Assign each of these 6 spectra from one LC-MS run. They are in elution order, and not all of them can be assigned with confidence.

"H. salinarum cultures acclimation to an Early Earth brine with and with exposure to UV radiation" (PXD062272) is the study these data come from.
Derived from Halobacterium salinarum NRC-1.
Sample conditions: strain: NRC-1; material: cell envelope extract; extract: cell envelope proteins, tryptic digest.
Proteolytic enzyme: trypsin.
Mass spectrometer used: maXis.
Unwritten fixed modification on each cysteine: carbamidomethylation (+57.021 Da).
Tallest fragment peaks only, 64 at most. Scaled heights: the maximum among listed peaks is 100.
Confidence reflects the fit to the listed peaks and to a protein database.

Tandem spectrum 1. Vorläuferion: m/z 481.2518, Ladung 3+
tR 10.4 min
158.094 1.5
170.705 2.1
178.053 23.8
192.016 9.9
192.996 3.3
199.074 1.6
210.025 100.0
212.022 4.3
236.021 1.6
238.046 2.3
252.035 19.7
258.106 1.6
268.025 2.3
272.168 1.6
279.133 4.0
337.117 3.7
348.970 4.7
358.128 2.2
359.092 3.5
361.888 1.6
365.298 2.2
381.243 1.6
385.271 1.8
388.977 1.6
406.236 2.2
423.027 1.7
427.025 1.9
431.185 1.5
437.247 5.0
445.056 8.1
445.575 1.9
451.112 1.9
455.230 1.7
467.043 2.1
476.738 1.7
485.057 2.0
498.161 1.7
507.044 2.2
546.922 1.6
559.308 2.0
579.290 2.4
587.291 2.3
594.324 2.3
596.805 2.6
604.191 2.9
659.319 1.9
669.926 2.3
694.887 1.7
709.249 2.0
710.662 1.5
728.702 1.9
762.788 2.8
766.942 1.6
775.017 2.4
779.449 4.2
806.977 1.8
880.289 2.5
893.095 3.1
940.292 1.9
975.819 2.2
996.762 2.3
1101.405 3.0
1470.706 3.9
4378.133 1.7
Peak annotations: 587.291 -> y5; 272.168 -> y2; 158.094 -> y1-NH3
Peptide call: NEQSVLIASNNPR
Posterior probability: 60%

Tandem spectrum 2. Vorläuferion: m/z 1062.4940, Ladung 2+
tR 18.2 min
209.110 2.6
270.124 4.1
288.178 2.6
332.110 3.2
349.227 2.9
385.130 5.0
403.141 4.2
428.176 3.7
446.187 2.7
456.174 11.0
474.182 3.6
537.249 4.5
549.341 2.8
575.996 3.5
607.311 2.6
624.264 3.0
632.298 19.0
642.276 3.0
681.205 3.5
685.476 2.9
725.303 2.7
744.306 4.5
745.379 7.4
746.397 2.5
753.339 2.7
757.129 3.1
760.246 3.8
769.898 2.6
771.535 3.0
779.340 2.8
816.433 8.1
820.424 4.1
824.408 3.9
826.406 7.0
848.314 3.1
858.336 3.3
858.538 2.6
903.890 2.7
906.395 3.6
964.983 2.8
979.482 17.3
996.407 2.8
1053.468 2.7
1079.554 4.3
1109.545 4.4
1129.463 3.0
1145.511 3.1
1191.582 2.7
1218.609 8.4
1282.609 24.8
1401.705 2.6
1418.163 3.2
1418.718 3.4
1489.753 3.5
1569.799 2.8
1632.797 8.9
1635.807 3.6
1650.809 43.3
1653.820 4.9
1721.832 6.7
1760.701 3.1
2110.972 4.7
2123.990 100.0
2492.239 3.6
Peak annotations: 2123.990 -> precursor; 1650.809 -> y16; 1282.609 -> y12; 632.298 -> y6; 979.482 -> y9; 456.174 -> b5-H2O; 1632.797 -> y16-H2O; 1218.609 -> y12-CH4SO; 745.379 -> y7; 1721.832 -> y17; 385.130 -> b4-H2O; 403.141 -> b4; 474.182 -> b5; 1489.753 -> y15-CH4SO; 1418.718 -> y14-CH4SO; 332.110 -> internal TDD; 1145.511 -> b12; 624.264 -> b7-H2O; 642.276 -> b7; 725.303 -> b8-H2O; 446.187 -> a5
Peptide call: ATDDAPATVGM[+15.9949]VYALGGLDDR
Posterior probability: 90%
PTMs: oxidation on M11; Bonds covered: 7 of 20; Protein: Chemotactic signal transduction systemperiplasmic substrate-binding protein (VNG_0794G, A0A510N6W3); Order not shown by the fragments: A1-D4, P6-A7, T8-V9, G10-V12, Y13-A14, G16-R21

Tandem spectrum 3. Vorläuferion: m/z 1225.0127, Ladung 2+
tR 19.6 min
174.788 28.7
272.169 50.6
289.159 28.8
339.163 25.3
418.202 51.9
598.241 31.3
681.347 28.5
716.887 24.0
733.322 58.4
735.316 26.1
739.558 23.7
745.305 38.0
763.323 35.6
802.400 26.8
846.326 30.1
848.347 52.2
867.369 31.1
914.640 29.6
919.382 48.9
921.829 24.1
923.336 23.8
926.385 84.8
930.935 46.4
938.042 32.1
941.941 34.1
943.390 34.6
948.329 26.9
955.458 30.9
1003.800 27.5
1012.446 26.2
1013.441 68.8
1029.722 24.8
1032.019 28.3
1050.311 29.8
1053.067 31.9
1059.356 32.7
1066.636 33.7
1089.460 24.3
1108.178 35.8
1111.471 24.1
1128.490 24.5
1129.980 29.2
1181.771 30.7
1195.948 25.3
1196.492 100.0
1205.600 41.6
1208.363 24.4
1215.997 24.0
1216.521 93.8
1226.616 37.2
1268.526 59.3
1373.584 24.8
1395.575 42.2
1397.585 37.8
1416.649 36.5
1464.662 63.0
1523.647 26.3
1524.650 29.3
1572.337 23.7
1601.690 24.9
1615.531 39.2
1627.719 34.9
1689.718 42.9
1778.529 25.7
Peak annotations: 1196.492 -> y9; 926.385 -> b8; 733.322 -> y5; 848.347 -> y6; 418.202 -> y3; 919.382 -> y7; 1395.575 -> y11; 745.305 -> b7-H2O; 763.323 -> b7; 598.241 -> b6-H2O; 1524.650 -> y12 M+1; 289.159 -> y2; 1523.647 -> y12; 1601.690 -> b14; 1215.997 -> precursor-H2O 2+
Peptide call: DLSQGDFYQQAYNADWEENR
Posterior probability: 90%
PTMs: none; Bonds covered: 9 of 19; Protein: dolichyl-phosphooligosaccharide-protein glycotransferase (tot, Q9HQP2); Order not shown by the fragments: D1-F7, Q10-A11, Y12-N13, W16-E17, N19-R20

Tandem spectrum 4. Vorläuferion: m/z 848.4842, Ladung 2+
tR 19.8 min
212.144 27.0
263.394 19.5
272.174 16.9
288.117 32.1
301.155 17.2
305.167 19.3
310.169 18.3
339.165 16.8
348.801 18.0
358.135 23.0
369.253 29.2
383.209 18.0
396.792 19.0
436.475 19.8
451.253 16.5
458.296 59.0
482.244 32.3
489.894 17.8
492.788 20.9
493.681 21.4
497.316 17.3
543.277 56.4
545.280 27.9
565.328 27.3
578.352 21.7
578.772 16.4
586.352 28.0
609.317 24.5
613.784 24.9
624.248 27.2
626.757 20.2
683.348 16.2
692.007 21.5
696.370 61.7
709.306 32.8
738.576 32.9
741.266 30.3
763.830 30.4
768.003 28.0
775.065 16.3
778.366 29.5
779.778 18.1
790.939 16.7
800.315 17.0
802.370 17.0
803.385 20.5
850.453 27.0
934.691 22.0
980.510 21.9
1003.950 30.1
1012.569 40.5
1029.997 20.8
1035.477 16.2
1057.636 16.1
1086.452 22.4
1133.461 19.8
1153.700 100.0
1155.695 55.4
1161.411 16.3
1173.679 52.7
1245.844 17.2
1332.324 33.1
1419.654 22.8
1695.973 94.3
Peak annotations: 1153.700 -> y11; 1695.973 -> precursor; 458.296 -> y4; 543.277 -> b6; 586.352 -> y6
Peptide call: AIGETAPLIMIGAPTIK
Posterior probability: 60%

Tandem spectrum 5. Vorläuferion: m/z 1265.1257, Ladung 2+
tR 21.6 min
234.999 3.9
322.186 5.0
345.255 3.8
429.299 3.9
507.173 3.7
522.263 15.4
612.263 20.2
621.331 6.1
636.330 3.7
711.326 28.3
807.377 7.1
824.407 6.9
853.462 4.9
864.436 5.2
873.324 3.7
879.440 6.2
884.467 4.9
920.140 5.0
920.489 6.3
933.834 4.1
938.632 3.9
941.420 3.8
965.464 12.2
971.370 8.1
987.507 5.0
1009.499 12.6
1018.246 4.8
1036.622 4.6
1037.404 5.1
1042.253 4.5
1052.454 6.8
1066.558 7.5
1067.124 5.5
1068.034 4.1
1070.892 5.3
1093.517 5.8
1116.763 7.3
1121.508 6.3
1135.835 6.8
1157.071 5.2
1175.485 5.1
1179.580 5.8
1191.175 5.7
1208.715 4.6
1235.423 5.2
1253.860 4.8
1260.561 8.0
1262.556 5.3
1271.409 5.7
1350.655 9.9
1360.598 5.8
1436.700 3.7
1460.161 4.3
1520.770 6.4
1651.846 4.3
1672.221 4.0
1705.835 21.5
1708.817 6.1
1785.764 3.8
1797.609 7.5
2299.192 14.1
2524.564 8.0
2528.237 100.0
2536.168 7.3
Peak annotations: 711.326 -> b7; 1705.835 -> y18; 612.263 -> b6; 522.263 -> y4; 2299.192 -> y24; 1009.499 -> b11; 965.464 -> y9; 1350.655 -> y13; 807.377 -> b8-NH3; 824.407 -> b8; 1520.770 -> y15; 621.331 -> y5; 1093.517 -> y10; 1179.580 -> b13; 322.186 -> y2
Peptide call: DDPANVVIGGAGLSGIQSAGEVAEFR
Posterior probability: 90%
PTMs: none; Bonds covered: 11 of 25; Protein: NADH dehydrogenase (yjlD, Q9HR27); Order not shown by the fragments: P3-V6, G9-A11, G12-L13, S14-I16, S18-E21, A23-E24, F25-R26

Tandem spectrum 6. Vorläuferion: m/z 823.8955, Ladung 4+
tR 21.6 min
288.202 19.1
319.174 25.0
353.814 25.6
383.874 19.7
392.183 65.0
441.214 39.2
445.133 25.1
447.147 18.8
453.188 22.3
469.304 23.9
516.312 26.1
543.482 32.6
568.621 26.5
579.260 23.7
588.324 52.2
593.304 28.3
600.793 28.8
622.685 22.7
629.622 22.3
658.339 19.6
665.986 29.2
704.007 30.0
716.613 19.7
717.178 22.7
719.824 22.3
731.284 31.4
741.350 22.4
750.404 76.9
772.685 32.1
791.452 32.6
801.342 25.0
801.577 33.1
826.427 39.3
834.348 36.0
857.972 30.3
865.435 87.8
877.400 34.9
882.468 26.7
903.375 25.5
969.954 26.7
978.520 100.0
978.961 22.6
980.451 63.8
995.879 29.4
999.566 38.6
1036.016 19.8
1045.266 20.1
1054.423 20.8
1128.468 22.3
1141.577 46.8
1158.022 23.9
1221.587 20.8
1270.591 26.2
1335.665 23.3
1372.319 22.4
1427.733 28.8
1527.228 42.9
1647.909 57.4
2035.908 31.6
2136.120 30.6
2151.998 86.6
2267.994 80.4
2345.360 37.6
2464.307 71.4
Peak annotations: 978.520 -> y8; 865.435 -> y7; 2151.998 -> b18; 750.404 -> y6; 392.183 -> a3; 1141.577 -> y9; 2035.908 -> b17-NH3; 516.312 -> y4; 1158.022 -> b19 2+; 978.961 -> y16-H2O 2+; 719.824 -> b12-NH3 2+; 288.202 -> y2
Peptide call: QQYYHQASQIAHDQAPWVYLDYADLIR
Posterior probability: 60%